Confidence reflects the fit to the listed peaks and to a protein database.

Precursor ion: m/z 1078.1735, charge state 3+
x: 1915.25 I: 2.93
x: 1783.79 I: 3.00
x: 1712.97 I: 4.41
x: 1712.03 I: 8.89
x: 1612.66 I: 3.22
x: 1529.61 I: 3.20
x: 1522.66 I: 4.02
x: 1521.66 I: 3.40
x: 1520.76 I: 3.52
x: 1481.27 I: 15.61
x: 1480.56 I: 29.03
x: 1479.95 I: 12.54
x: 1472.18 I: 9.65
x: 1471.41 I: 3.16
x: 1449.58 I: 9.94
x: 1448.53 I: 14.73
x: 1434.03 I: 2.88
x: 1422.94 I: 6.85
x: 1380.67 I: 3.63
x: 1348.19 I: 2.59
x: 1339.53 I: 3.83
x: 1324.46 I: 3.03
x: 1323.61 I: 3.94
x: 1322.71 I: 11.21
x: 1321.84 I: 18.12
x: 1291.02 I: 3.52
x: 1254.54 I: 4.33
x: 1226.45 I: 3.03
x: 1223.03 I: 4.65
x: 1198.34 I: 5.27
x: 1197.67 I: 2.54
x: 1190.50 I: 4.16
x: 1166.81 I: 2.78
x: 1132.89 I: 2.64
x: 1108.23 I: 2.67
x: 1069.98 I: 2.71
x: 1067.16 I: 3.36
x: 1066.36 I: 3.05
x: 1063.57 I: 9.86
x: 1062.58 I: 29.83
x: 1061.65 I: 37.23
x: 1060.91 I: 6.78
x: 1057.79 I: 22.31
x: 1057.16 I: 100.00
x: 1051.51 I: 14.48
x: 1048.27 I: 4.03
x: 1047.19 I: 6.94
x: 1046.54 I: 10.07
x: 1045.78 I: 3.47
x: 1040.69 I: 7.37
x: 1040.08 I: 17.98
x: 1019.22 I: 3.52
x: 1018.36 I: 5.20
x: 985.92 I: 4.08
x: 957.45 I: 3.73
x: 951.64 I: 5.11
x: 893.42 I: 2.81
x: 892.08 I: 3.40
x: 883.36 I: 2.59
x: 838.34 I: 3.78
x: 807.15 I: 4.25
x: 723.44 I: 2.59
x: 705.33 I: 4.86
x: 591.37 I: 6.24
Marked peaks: y5 = 591.37, b13^2+ = 807.15, b7 = 838.34, b15^2+ = 892.08, b8 = 951.64, y27^3+ = 1040.08, a9 = 1051.51, b9-18 = 1061.65, y11 = 1190.50, y21^2+ = 1198.34, b23^2+ or b11-18 = 1321.84, b25^2+ = 1422.94, b26^2+ = 1480.56, b14 = 1712.03, b14 iso1 = 1712.97
Call: DVMQNHLLQM[+15.9949]LC[+57.0215]LVAMEKPASTN[+0.9840]SDDVR
Assignment confidence: 45%
Other candidates: DVMQNHLLQ[+0.9840]M[+15.9949]LC[+57.0215]LVAMEKPASTNSDDVR [10%]; DVMQNHLLQM[+15.9949]LC[+57.0215]LVAMEKPASTNSDDVR isolated at M+1 [5%]; none of these [40%]

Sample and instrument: Species: Homo sapiens. Conditions of this sample: strain: HEK293T; material: Flag-immunopurified G6PD from cells; genotype: G6PD site-specific acetyl-lysine K89; extract: in-gel trypsin digest of G6PD band. enzyme=trypsin. Which instrument and fragmentation? LTQ Orbitrap and CID. Fragments were measured at unit resolution, so match them within 0.5 m/z.